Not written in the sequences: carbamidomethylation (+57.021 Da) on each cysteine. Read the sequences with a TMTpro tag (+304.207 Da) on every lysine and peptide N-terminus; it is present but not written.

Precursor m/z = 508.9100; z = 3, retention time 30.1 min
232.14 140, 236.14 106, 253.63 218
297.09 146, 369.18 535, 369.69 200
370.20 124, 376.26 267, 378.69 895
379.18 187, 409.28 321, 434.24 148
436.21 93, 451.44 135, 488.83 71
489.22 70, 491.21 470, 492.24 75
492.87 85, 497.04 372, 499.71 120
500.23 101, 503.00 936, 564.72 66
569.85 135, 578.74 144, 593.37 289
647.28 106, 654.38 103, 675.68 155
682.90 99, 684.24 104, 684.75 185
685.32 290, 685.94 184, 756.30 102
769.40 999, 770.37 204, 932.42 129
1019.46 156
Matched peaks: y2 +GR at 232.14 | y3 +H at 369.18 | y4²⁺ +H at 253.63 | y5 +S at 593.37 | y5²⁺ at 297.09 | y6 +Y at 756.30 | y6²⁺ at 378.69 | y7²⁺ +D at 436.21 | b1 +E at 434.24 | b2 +G at 491.21 | b3 +Y at 654.38 | b4 +D at 769.40 | b5 +Y at 932.42 | b6 +S at 1019.46 | b7²⁺ +H at 578.74 | b8²⁺ +H at 647.28 | b9²⁺ +G at 675.68 | y4-NH3 at 489.22 | y6-H2O²⁺ at 369.69 | b7-H2O²⁺ at 569.85 | prec-H2O³⁺ at 503.00 | b2 13C at 492.24 | b4 13C at 770.37
Putative peptide: EGYDYSHHGR (prob. 0.99)
Modifications: only the fixed ones
Calculated monoisotopic mass: 1523.7078 Da
Precursor mass error: +0.2 ppm
Share of listed intensity explained: 70%
Residues whose order the peaks leave open: none

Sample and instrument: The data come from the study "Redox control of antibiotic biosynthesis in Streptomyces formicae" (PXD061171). Species: Streptomyces formicae. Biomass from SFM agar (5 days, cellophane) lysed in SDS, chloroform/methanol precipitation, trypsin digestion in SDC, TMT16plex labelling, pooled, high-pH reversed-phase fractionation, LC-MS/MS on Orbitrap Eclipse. The sample: material: whole-cell biomass; medium: SFM agar; time: 5 days growth. The protease used was trypsin. Acquired on Orbitrap Eclipse with CID. The fragment scans are low resolution (about ±0.5 m/z).